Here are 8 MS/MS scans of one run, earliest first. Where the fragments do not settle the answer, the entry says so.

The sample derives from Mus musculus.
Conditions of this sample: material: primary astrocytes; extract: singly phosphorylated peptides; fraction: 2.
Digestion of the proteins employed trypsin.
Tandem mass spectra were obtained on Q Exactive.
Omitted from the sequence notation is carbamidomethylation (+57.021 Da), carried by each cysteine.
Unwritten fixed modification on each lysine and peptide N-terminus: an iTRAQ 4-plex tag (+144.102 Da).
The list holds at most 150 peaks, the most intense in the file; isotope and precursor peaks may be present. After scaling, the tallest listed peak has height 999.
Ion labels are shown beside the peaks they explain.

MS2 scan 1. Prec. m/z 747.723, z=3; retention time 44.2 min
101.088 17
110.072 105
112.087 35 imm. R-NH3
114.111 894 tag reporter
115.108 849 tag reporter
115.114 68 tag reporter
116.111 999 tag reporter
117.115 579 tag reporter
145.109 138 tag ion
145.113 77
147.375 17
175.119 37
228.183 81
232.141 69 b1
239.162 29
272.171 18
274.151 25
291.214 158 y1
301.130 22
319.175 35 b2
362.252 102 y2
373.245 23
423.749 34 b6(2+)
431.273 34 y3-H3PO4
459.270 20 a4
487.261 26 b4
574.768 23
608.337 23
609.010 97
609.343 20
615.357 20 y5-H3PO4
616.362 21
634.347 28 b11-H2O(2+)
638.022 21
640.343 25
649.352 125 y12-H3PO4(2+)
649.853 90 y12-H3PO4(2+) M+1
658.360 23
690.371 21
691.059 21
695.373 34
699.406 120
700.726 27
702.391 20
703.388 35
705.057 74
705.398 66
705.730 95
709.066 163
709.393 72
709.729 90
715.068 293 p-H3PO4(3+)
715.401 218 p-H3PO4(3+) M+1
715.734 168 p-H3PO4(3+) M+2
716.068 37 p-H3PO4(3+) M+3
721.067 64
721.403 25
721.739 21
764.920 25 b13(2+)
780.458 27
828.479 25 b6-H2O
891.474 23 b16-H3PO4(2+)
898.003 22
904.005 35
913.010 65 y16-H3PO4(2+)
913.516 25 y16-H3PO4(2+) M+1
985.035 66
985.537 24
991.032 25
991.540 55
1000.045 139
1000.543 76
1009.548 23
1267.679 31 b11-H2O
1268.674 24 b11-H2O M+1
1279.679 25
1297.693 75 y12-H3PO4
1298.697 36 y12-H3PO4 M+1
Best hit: SSPASKPGSTPSRPSS(ph)AK
Confidence: moderate
Other possibilities: SSPASKPGSTPSRPS(ph)SAK (very weak)
Same sequence; the site is what is uncertain.

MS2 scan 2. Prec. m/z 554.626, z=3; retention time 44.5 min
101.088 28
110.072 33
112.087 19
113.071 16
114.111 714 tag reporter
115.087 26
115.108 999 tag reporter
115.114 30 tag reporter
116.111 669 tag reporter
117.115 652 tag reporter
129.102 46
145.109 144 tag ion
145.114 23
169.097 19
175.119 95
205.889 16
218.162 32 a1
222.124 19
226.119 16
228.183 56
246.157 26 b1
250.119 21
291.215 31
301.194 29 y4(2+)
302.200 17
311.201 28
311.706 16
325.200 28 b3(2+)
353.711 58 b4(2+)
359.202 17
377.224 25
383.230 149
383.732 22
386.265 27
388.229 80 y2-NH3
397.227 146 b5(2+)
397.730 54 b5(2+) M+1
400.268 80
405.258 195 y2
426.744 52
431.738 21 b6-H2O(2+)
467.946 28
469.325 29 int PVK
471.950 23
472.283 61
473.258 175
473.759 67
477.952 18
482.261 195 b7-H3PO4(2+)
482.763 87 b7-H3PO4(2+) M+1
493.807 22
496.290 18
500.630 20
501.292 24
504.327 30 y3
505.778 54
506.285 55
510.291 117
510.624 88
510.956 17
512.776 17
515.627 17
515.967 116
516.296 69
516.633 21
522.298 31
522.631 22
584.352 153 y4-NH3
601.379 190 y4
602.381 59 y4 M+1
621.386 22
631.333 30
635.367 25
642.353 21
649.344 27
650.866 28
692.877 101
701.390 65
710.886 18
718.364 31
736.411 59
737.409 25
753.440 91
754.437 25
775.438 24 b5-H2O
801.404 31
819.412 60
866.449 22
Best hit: TMKGSST(ph)PVKN
Confidence: weak
Other possibilities: TMKGSS(ph)TPVKN (weak); TMKGS(ph)STPVKN (very weak)
Same sequence; the site is what is uncertain.

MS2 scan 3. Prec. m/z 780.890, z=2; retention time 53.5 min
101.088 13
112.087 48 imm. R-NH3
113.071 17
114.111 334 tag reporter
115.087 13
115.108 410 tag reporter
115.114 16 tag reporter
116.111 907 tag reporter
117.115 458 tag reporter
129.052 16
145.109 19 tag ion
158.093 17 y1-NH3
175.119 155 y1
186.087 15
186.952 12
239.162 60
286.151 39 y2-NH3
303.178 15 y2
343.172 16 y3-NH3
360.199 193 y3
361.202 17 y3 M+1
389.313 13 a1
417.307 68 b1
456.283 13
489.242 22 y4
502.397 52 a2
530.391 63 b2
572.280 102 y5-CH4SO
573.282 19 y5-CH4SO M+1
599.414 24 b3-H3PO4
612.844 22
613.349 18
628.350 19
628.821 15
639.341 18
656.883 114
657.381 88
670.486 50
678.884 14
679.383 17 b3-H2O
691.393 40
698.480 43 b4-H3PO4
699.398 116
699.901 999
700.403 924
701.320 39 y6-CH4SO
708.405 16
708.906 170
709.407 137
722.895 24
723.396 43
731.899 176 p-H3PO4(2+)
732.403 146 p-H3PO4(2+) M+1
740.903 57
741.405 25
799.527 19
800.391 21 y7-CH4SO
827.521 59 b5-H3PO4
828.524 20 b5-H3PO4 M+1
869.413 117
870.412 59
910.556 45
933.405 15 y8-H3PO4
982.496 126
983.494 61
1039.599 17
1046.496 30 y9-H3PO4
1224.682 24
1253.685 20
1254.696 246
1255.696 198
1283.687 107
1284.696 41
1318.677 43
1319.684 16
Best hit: KIS(ph)VEM(ox)EGQR
Confidence: very strong
Mods: phosphorylation on S3 and oxidation on M6
Formula: C56[13C]6H110N17[15N]2O23PS

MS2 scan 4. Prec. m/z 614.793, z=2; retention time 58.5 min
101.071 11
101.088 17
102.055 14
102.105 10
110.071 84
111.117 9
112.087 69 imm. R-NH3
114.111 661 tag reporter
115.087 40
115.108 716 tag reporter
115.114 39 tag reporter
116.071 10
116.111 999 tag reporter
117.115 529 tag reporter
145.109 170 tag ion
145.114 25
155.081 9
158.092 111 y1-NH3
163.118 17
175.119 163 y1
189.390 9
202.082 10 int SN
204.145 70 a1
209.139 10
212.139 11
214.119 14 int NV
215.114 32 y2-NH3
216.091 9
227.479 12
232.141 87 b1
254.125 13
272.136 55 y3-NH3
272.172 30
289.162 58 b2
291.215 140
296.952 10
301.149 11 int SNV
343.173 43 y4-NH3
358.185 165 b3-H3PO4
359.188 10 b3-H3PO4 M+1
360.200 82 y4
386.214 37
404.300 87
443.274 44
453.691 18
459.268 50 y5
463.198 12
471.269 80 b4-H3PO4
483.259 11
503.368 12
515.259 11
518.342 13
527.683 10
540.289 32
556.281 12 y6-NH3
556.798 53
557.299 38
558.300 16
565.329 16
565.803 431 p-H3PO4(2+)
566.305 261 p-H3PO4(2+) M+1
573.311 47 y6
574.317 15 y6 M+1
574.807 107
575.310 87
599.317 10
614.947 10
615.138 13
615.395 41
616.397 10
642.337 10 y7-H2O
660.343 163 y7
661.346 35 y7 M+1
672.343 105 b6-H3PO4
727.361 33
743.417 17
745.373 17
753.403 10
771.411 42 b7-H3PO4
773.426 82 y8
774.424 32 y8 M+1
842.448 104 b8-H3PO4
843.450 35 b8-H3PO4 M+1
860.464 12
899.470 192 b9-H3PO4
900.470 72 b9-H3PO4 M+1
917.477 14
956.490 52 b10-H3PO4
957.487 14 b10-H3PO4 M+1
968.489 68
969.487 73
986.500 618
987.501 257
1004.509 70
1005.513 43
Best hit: SGS(ph)LSNVAGGR
Confidence: weak
Other possibilities: S(ph)GSLSNVAGGR (weak)
Same sequence; the site is what is uncertain.

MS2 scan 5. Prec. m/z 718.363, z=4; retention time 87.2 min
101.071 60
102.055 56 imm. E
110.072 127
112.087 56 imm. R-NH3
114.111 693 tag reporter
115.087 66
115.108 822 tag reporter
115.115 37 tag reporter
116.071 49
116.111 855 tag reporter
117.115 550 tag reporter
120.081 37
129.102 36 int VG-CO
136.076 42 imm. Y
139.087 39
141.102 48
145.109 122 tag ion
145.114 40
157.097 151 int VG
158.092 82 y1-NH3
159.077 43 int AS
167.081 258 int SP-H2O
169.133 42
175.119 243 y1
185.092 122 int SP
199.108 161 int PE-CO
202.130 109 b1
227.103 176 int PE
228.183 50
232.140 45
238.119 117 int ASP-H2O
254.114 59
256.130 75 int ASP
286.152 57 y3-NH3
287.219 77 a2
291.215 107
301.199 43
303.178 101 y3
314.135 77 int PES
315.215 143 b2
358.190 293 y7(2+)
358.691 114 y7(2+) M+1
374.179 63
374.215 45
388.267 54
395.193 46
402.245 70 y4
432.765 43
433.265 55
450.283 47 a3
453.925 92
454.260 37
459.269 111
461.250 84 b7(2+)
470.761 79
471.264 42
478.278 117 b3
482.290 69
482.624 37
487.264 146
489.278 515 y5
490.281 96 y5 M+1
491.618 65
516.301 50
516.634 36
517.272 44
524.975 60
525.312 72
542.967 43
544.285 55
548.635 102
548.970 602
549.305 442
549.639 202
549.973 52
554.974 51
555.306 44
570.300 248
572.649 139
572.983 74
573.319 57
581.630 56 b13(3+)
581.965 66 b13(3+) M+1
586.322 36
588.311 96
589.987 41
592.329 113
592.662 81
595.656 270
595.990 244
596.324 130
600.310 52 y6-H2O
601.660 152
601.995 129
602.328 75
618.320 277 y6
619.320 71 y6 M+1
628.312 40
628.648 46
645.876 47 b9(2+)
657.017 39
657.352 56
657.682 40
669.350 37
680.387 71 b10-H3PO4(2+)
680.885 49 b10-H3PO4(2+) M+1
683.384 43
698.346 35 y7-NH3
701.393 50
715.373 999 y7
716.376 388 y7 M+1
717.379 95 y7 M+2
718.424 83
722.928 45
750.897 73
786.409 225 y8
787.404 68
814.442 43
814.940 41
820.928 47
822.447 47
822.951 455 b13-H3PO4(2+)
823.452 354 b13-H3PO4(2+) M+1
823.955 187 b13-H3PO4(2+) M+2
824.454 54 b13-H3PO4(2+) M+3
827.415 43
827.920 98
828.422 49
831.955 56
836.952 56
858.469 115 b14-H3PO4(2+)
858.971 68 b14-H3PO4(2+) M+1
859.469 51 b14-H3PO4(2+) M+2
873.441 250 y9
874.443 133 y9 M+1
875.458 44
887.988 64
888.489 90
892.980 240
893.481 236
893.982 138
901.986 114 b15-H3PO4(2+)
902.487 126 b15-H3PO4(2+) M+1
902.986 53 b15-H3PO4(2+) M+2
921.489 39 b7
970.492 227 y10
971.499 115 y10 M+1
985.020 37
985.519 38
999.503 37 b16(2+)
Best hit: GIYASERPKS(ph)LGDASPSAPESVGAR
Confidence: strong
Other possibilities: GIYASERPKSLGDAS(ph)PSAPESVGAR (very weak)
Same sequence; the site is what is uncertain.
Mods: phosphorylation on S10
Formula: C114[13C]6H197N34[15N]2O43P

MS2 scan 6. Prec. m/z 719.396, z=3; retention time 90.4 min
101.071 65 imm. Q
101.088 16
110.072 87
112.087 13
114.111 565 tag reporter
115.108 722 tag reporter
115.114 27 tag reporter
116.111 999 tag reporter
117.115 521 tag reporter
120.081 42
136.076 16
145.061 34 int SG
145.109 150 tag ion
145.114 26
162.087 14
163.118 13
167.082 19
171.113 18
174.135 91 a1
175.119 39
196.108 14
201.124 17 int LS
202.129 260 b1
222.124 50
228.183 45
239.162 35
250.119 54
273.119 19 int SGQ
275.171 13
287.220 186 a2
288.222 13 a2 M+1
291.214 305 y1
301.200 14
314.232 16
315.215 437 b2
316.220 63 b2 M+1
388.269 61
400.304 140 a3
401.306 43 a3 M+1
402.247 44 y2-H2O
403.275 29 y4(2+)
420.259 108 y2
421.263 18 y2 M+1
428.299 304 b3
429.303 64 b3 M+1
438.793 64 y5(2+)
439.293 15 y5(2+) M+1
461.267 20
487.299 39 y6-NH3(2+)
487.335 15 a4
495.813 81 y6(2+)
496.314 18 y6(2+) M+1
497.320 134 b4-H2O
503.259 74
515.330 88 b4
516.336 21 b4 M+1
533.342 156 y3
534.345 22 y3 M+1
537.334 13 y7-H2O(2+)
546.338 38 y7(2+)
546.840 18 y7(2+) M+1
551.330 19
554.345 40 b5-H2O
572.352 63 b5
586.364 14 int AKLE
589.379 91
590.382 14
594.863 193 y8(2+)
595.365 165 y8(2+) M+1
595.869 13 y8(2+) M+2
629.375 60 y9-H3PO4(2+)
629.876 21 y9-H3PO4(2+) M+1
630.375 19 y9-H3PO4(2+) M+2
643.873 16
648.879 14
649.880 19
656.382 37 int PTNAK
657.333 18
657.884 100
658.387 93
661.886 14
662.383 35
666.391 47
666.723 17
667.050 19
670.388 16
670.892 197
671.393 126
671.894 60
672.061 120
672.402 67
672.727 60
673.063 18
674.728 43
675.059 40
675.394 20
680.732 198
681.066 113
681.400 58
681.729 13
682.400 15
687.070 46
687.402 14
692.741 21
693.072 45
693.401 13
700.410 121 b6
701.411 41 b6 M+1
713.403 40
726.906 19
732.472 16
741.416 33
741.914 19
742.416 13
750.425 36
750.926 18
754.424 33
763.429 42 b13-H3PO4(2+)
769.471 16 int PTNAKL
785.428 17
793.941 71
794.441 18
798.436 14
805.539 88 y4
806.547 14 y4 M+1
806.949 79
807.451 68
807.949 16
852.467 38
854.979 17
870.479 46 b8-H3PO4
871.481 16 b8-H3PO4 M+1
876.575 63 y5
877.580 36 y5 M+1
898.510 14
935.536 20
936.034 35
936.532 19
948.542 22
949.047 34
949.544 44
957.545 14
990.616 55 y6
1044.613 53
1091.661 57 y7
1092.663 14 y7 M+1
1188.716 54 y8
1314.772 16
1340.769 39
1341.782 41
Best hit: GLLSGQTS(ph)PTNAKLEK
Confidence: strong
Mods: phosphorylation on S8
Formula: C82[13C]9H159N23[15N]3O31P

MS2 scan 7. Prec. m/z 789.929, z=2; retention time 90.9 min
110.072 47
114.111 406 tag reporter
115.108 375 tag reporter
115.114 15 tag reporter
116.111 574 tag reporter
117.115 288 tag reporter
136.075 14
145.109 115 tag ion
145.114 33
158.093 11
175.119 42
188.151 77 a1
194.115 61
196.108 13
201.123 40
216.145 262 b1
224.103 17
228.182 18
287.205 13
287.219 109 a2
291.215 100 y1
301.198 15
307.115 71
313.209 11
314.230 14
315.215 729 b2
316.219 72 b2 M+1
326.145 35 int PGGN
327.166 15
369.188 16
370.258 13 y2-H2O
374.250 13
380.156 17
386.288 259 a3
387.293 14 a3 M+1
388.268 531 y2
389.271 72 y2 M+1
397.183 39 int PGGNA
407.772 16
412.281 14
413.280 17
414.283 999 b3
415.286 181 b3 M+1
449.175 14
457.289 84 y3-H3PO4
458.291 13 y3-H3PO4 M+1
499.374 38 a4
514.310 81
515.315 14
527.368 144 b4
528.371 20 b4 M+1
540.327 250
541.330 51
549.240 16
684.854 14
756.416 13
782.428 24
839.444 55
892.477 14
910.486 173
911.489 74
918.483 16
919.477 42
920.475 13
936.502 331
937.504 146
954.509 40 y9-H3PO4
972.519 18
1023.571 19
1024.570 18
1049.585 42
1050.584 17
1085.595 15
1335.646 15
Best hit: AVVLPGGNATS(ph)PK
Confidence: strong
Mods: phosphorylation on S11
Formula: C61[13C]6H116N17[15N]2O22P

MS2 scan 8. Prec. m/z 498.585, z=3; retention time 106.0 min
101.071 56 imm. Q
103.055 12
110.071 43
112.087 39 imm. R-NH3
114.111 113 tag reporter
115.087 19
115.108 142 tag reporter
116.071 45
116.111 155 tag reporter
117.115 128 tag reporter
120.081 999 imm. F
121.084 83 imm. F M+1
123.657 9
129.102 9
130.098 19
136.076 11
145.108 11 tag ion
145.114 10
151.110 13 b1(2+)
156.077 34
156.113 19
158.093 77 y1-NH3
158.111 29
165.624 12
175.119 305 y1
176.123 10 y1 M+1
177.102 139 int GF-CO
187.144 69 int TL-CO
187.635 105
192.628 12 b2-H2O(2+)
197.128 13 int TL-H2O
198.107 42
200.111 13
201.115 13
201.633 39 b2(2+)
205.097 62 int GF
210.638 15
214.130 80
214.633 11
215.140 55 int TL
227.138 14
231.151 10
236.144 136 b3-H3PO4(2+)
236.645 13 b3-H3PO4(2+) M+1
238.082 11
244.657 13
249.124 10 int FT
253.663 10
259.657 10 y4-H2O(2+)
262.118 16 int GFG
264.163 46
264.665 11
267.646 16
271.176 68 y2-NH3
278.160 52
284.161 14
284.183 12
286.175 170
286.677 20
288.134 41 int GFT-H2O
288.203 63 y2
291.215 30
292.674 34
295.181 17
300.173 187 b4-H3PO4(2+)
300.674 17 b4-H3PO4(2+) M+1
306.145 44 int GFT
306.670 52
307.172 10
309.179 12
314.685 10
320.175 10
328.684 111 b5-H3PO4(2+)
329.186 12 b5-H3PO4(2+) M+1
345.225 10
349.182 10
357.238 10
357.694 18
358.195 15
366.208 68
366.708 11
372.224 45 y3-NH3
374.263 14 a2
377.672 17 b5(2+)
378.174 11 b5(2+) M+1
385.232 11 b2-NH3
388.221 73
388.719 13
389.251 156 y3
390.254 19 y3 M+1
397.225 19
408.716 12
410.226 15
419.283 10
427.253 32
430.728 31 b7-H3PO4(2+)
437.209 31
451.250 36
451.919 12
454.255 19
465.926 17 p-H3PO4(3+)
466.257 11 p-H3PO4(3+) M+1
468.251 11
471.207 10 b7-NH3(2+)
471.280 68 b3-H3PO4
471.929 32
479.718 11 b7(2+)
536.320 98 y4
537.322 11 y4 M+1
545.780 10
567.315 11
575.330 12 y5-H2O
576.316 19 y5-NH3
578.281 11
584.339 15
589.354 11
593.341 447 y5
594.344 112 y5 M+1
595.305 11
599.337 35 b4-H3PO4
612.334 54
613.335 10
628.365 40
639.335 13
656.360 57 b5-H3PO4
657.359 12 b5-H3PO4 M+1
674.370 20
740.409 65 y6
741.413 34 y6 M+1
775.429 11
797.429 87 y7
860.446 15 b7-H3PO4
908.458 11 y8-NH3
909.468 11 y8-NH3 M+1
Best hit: RTS(ph)QGFGFTLR
Confidence: strong
Other possibilities: RT(ph)SQGFGFTLR (very weak)
Same sequence; the site is what is uncertain.
Mods: phosphorylation on S3
Formula: C60[13C]3H101N19[15N]O20P